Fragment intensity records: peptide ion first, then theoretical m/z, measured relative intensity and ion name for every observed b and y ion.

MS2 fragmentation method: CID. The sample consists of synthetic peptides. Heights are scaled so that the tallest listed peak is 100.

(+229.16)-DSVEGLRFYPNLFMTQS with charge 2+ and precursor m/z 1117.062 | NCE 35
345.197: 13 b1,
432.229: 6 b2,
466.197: 2 y4,
531.298: 6 b3,
567.311: 3 b8++,
613.265: 2 y5,
648.843: 4 b9++,
660.340: 23 b4,
697.369: 6 b10++,
702.342: 2 y11++,
717.362: 8 b5,
754.391: 29 b11++,
787.395: 1 y13++,
810.933: 49 b12++,
830.446: 7 b6,
840.392: 1 y7,
851.917: 2 y14++,
884.467: 100 b13++,
901.451: 2 y15++,
937.445: 13 y8,
944.967: 5 y16++,
949.987: 88 b14++,
986.547: 27 b7,
1000.511: 65 b15++,
1064.540: 100 b16++,
1100.508: 5 y9,
1133.615: 8 b8,
1247.577: 3 y10,
1296.679: 49 b9,
1393.731: 3 b10,
1403.678: 8 y11,
1507.774: 5 b11,
1516.762: 4 y12,
1573.783: 22 y13,
1620.858: 13 b12,
1702.826: 5 y14,
1767.927: 13 b13,
1801.894: 3 y15,
1888.926: 19 y16,
1898.967: 11 b14,
2000.015: 2 b15

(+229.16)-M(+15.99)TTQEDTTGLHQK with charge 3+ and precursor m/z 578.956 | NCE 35
275.171: 17 y2,
291.672: 6 y5++,
342.195: 11 y6++,
377.206: 28 b1,
392.719: 56 y7++,
412.230: 28 y3,
450.233: 44 y8++,
478.253: 28 b2,
514.754: 44 y9++,
525.314: 100 y4,
578.783: 6 y10++,
629.307: 11 y11++,
683.383: 28 y6,
707.360: 44 b4,
730.848: 72 b11++,
784.431: 33 y7,
794.877: 44 b12++,
836.402: 17 b5,
899.458: 39 y8,
951.429: 22 b6,
1028.501: 33 y9,
1323.630: 6 b10

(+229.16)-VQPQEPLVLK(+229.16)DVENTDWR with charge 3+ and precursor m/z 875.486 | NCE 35
329.239: 3 b1,
361.198: 24 y2,
457.297: 7 b2,
682.409: 1 b4,
691.316: 4 y5,
696.359: 1 y9++,
752.901: 2 y10++,
796.003: 3 b10++,
802.436: 2 y11++,
811.451: 9 b5,
820.358: 1 y6,
853.516: 15 b11++,
903.050: 2 b12++,
907.504: 6 y13++,
919.427: 6 y7,
967.572: 7 b13++,
1024.593: 3 b14++,
1034.454: 2 y8,
1036.055: 1 y15++,
1075.117: 2 b15++,
1084.581: 13 y16++,
1120.656: 1 b8,
1132.631: 100 b16++,
1148.610: 2 y17++,
1225.670: 4 b17++,
1233.740: 8 b9